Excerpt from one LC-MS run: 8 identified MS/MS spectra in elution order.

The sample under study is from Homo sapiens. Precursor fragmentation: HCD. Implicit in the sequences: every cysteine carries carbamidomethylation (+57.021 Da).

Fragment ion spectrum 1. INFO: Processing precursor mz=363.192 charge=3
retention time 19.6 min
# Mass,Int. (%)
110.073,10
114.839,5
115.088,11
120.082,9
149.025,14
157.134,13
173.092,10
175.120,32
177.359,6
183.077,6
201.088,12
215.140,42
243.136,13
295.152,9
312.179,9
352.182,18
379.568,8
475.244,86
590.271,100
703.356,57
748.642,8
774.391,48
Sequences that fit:
- IEAALDYHR (0.99)
Modified residues: none | Taxon: Homo sapiens
Assigned peaks:
590.271: y4+
475.244: y3+
703.356: y5+
774.391: y6+
215.140: a2+
175.120: y1+
352.182: y5++
243.136: b2+
201.088: int EA
110.073: imm(H)
173.092: int EA-CO
312.179: y2+
295.152: y2-NH3+
183.077: int EA-H2O

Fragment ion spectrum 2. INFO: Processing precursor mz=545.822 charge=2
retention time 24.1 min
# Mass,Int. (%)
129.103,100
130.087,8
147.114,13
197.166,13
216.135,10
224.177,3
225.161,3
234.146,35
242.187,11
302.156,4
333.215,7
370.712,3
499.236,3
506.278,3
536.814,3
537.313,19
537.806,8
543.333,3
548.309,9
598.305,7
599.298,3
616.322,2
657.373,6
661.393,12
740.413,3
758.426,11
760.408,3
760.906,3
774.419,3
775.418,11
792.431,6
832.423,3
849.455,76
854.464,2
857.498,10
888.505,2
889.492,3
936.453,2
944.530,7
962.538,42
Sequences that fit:
- KLGMLNTVSK (0.99)
Modified residues: none | Taxon: Homo sapiens
Assigned peaks:
129.103: y1-H2O+
849.455: y8+
962.538: y9+
234.146: y2+
537.313: precursor-NH3++
147.114: y1+
661.393: y6+
758.426: b7+
242.187: b2+
775.418: y7-NH3+
216.135: y2-H2O+
857.498: b8+
548.309: y5+
130.087: y1-NH3+
333.215: y3+
944.530: b9+
792.431: y7+
657.373: b6+
302.156: int LGM
543.333: b5+
832.423: y8-NH3+
370.712: b7-H2O++
225.161: b2-NH3+
774.419: y7-H2O+
224.177: b2-H2O+
740.413: b7-H2O+
536.814: precursor-H2O++

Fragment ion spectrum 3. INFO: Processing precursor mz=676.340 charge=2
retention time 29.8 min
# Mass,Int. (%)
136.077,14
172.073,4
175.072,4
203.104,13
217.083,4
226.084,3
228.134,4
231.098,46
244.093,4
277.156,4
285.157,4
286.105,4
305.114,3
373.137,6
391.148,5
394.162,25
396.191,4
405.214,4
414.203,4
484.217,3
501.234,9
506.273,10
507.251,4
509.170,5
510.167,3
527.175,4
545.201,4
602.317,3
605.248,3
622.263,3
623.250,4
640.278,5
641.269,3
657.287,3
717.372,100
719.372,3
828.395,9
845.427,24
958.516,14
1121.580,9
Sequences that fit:
- TEYLQPNPAYR (0.99)
Modified residues: none | Taxon: Homo sapiens
Assigned peaks:
717.372: y6+
231.098: b2+
394.162: b3+
845.427: y7+
958.516: y8+
136.077: imm(Y)
203.104: a2+
506.273: y4+
828.395: b7-H2O+
1121.580: y9+
277.156: int YL
507.251: b4+
405.214: int YLQ

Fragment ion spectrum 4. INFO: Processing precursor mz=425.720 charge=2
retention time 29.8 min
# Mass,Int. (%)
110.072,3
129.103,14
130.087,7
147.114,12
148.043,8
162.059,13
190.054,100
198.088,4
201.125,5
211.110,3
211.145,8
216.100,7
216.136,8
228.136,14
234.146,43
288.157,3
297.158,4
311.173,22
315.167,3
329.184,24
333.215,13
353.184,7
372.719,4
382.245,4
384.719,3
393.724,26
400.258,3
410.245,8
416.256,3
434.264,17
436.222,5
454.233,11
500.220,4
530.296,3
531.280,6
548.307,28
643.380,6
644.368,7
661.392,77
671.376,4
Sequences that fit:
- [+42.0106]-M[+15.9949]LNTVSK (0.90)
Modified residues: acetylation on the N-terminus and oxidation on M1
Assigned peaks:
190.054: b1+
661.392: y6+
234.146: y2+
548.307: y5+
393.724: precursor-CH4SO++
329.184: int LNT
311.173: int LNT-H2O
434.264: y4+
129.103: y1-H2O+
228.136: int LN
333.215: y3+
162.059: a1+
147.114: y1+
454.233: b4-CH4SO+
216.136: y2-H2O+
644.368: y6-NH3+
130.087: y1-NH3+
216.100: int NT
353.184: b3-CH4SO+
531.280: y5-NH3+
643.380: y6-H2O+
201.125: int TV
297.158: int NTV-H2O
198.088: int NT-H2O
500.220: b4-H2O+
416.256: y4-H2O+
315.167: int NTV
288.157: int TVS
530.296: y5-H2O+

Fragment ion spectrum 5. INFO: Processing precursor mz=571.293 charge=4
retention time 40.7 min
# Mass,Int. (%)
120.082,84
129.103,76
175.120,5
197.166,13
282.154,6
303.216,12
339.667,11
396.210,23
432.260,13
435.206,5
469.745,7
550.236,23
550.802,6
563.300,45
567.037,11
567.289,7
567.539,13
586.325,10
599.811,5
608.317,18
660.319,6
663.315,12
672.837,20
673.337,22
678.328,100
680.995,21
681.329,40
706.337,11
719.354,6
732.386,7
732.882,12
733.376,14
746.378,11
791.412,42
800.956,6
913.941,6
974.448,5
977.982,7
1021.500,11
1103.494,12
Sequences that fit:
- KISGAEGTKLDDEFLDMERK (0.99)
Modified residues: none | Taxon: Homo sapiens
Assigned peaks:
678.328: y5+
120.082: imm(F)
129.103: y1-H2O+
563.300: y4+
791.412: y6+
681.329: y18+++ iso1
396.210: y6++
673.337: b13++ iso1
680.995: y18+++
672.837: b13++
608.317: b12++
432.260: y3+
567.539: precursor-NH3++++ iso2
303.216: y2+
339.667: y5++
567.037: precursor-NH3++++
746.378: b14++
586.325: b6+
469.745: y7++
567.289: precursor-NH3++++ iso1
282.154: y4++
550.802: b11++
660.319: y5-H2O+
599.811: b12-NH3++

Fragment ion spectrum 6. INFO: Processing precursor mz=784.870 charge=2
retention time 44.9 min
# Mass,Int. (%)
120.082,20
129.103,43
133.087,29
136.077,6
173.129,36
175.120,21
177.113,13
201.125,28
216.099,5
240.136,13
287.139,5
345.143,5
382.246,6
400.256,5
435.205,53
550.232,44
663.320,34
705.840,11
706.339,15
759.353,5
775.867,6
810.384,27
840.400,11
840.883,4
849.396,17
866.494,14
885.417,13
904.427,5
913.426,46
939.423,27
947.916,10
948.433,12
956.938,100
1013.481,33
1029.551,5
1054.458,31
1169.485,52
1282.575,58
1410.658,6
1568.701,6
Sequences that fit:
- GTKLDDEFLDMER (0.99)
Modified residues: none | Taxon: Homo sapiens
Assigned peaks:
1282.575: y10+
435.205: y3+
1169.485: y9+
550.232: y4+
663.320: y5+
1054.458: y8+
939.423: y7+
810.384: y6+
175.120: y1+
120.082: imm(F)
706.339: y11++ iso1
705.840: y11++
775.867: precursor-H2O++
382.246: b4-H2O+
1410.658: y11+
400.256: b4+
759.353: b7+
287.139: y2-NH3+

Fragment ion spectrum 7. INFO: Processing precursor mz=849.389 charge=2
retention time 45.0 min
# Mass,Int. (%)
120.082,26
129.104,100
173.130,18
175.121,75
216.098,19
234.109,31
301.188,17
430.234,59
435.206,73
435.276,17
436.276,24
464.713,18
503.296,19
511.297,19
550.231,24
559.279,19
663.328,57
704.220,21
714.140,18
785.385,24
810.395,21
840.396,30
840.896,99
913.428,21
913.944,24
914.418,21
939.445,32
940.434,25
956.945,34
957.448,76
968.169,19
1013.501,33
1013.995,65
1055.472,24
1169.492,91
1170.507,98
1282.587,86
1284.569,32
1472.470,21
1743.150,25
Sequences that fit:
- EGTKLDDEFLDMER (0.90)
Modified residues: none | Taxon: Homo sapiens
Assigned peaks:
840.896: precursor-NH3++
1169.492: y9+
1282.587: y10+
175.121: y1+
435.206: y3+
663.328: y5+
939.445: y7+
840.396: precursor-H2O++
120.082: imm(F)
550.231: y4+
810.395: y6+
511.297: b5-H2O+

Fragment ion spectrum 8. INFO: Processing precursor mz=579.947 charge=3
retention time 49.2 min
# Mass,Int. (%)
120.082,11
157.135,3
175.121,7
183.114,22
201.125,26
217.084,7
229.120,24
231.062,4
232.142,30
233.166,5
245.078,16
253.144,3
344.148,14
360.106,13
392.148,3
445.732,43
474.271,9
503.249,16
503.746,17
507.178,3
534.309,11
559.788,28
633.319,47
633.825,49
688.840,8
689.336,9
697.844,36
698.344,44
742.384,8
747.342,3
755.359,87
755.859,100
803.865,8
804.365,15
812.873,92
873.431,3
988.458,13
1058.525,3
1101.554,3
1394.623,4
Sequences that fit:
- LDDEFLDMERKIDV (0.90)
Modified residues: none | Taxon: Homo sapiens
Assigned peaks:
755.859: y12++ iso1
812.873: y13++
755.359: y12++
633.825: y10++ iso1
633.319: y10++
698.344: y11++ iso1
445.732: y7++
697.844: y11++
559.788: y9++
201.125: a2+
229.120: b2+
503.746: y8++ iso1
503.249: y8++
804.365: y13-NH3++
344.148: b3+
988.458: y8-NH3+
120.082: imm(F)
689.336: y11-NH3++
803.865: y13-H2O++
688.840: y11-H2O++
873.431: y7-NH3+
1101.554: y9-NH3+